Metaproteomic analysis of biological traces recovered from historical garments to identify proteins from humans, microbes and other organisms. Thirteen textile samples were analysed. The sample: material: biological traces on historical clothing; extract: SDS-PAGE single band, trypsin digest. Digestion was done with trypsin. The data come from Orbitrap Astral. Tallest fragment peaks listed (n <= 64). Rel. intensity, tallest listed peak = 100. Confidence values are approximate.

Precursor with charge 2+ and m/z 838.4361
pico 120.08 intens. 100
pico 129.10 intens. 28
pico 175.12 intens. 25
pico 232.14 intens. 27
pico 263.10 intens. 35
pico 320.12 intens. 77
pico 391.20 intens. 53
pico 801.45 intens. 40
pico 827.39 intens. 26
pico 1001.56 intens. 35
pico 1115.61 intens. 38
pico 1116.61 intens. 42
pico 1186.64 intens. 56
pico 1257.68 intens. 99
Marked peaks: 175.12 (y1 +R) | 232.14 (y2 +G) | 801.45 (y7) | 1001.56 (y9 +SI) | 1115.61 (y10 +N) | 1186.64 (y11 +A) | 1257.68 (y12 +A) | 263.10 (b2 +FD) | 320.12 (b3 +G) | 120.08 (imm(F)) | 1116.61 (y10 iso1)
Call: FDGVAANSIDDLILGR
Confidence in the match: near certain, 99%
Other candidates: none
Modified residues: none
Formula: C73H118N20O25
Precursor error: -0.0 ppm
Explained intensity: 84%
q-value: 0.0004
Observed mass: 1674.858 Da